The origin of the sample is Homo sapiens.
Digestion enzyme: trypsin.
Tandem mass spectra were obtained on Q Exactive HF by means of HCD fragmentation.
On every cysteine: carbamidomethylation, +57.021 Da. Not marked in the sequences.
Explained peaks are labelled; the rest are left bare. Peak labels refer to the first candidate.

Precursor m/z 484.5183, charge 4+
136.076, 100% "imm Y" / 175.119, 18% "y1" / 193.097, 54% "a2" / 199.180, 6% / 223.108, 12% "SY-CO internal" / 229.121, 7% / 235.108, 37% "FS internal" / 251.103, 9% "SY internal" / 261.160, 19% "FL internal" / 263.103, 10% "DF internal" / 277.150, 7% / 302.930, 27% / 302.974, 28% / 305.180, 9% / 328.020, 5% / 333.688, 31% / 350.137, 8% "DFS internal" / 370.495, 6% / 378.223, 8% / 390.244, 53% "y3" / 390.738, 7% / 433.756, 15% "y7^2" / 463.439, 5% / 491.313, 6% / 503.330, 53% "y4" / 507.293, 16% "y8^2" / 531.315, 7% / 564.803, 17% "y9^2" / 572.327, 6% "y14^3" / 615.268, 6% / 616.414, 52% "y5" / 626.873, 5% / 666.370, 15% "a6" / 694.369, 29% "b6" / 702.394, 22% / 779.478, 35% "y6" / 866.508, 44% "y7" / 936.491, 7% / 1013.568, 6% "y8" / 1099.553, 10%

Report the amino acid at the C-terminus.
Arginine (R).

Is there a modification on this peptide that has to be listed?
Negative.

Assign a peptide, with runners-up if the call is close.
{"GYGRFLIDFSYLLSKR": "99%"}

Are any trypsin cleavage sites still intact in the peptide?
2 found, after R4 and K15.

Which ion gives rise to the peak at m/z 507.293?
The ion y8^2 gives the peak at m/z 507.293; it corresponds to the last 8 residues (FSYLLSKR), charge 2+.